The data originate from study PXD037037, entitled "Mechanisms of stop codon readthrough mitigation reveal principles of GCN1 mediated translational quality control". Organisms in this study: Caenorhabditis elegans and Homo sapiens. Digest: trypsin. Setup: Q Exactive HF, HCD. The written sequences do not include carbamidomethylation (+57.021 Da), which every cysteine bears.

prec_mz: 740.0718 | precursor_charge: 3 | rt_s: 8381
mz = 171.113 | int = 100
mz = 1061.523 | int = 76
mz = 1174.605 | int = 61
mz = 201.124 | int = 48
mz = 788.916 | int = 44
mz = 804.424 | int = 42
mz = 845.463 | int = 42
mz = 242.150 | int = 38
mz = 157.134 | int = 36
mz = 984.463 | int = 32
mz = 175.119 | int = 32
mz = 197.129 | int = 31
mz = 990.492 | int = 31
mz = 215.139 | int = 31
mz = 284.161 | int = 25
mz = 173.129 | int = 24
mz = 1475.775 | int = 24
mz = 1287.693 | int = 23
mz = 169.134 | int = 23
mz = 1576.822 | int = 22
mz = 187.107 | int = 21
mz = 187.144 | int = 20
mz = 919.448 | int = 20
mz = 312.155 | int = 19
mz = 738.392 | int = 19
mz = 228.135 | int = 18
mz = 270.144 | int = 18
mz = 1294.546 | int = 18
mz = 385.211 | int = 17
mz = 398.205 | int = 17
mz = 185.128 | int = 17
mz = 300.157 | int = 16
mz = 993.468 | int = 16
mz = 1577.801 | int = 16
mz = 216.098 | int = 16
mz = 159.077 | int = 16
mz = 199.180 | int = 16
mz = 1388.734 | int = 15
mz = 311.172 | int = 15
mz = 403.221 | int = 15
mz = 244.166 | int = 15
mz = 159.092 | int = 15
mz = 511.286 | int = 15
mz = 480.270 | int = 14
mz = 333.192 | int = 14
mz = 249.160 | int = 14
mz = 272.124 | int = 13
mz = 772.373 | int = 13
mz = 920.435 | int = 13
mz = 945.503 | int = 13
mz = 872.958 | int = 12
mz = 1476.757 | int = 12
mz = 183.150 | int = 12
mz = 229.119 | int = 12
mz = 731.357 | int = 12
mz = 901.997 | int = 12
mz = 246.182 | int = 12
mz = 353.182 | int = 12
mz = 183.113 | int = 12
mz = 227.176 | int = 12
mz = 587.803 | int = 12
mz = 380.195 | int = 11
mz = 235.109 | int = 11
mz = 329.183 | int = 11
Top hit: LGASSLLTSTLIAADSRDEAVK - 0.99
Modifications: none; Molecular formula: C94H164N26O35; Calculated mass: 2217.1852 Da; Share of listed intensity explained: 68%; Backbone bonds with an ion: 15 of 21; Order taken from the database: L1-G2, S16-A20, V21-K22
Fragment annotation: {"171.11": "b2", "1061.52": "y10", "1174.61": "y11", "201.12": "int SL", "788.92": "y15++", "804.42": "y7", "845.46": "y16++", "242.15": "b3", "157.13": "int IA-CO", "197.13": "int LT-H2O", "990.49": "y9", "215.14": "int LT", "173.13": "int SL-CO", "1475.78": "y14", "1287.69": "y12", "1576.82": "y15", "187.14": "int LT-CO", "919.45": "y8", "738.39": "y14++", "398.21": "b5-H2O", "185.13": "int IA", "300.16": "int EAV", "216.10": "int GAS", "159.08": "int AS", "199.18": "int LL-CO", "1388.73": "y13", "311.17": "b4-H2O", "403.22": "int LTST", "511.29": "b6-H2O", "945.50": "y18++", "902.00": "y17++", "246.18": "y2", "183.11": "int SL-H2O", "227.18": "int LL", "587.80": "y11++", "329.18": "b4"}